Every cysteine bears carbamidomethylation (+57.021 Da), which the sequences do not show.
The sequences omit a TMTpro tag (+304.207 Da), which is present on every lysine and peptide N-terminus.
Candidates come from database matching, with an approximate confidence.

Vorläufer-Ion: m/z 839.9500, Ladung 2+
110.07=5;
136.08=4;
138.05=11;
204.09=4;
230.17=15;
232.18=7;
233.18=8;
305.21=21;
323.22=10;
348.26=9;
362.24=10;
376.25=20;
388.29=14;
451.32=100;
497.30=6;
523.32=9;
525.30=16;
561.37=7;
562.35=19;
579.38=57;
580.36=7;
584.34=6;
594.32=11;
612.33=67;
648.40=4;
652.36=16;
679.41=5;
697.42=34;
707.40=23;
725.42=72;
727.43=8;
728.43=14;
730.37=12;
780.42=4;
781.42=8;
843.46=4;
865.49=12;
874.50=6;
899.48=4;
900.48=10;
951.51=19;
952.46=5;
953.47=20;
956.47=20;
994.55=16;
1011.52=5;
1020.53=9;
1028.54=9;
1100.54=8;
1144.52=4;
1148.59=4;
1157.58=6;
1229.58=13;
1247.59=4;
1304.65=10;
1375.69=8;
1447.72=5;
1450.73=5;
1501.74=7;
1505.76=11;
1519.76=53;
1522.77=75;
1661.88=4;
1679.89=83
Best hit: AFEQGDFEK 0.99
Elemental formula: C64[13C]14H117N13[15N]4O23
Monoisotopic mass: 1677.8859 Da
Intensity explained: 20%
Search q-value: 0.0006
Taxon: Rattus norvegicus
Order not fixed by the main ion series: G5-D6
Annotation: tag ion = 305.21, a1 = 348.26, b1 = 376.25, y1 = 451.32, b2 = 523.32, y2-H2O = 562.35, y2 = 580.36, b3 = 652.36, y3 = 727.43, b4 = 780.42, y5 = 899.48

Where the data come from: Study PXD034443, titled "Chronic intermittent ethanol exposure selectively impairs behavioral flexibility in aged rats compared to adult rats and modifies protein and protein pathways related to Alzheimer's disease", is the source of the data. Sample organism: Rattus norvegicus. Recorded for this sample: material: hippocampus; time: aged (70 weeks old at start); tmt mix: ethanol gavage and water gavage rats; fraction: 21. enzyme=trypsin. The instrument used was Q Exactive HF.